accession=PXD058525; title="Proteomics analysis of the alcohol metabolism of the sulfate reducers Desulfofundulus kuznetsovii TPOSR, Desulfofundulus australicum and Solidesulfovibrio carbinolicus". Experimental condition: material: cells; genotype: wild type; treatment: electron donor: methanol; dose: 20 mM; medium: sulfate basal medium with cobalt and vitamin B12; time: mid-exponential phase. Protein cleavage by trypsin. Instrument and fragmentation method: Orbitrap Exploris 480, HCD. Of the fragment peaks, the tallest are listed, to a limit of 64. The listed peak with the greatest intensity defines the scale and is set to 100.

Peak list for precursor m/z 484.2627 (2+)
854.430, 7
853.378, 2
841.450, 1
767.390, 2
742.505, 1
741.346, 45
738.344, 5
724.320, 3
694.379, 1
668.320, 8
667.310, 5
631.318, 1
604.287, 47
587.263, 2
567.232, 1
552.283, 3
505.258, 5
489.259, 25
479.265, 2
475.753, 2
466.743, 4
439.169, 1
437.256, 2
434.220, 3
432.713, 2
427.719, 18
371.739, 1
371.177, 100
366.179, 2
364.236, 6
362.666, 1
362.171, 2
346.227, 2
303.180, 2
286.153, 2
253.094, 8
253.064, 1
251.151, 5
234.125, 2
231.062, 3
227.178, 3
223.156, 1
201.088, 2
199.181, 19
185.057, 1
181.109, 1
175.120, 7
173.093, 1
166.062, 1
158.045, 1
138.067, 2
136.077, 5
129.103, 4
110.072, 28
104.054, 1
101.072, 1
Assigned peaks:
101.072: Q immonium
110.072: H immonium
175.120: y1
199.181: a2
223.156: int LH-CO
227.178: b2
251.151: int LH
253.094: int HD
286.153: y2-NH3
303.180: y2
346.227: b3-H2O
362.171: y5-H2O++
362.666: y5-NH3++
364.236: b3
366.179: int LHD
371.177: y5++
427.719: y6++
475.753: precursor-NH3++
479.265: b4
489.259: y3
567.232: int HDWQ
587.263: y4-NH3
604.287: y4
724.320: y5-NH3
741.346: y5
854.430: y6
Putative peptide: LLHDWQR
Est. probability: 0.99
Modified residues: none
Formula: C44H66N14O11
Theoretical neutral mass: 966.5035 Da
Mass error: +7.5 ppm
Share of listed intensity explained: 83%
Backbone bonds with an ion: 6 of 6
Measured neutral mass: 966.511 Da
Probably co-isolated: EAVYAMQR, 2+, precursor 484.24. Ions: b2 201.088, y3 434.220, y4 505.258, y5 668.320, y6 767.390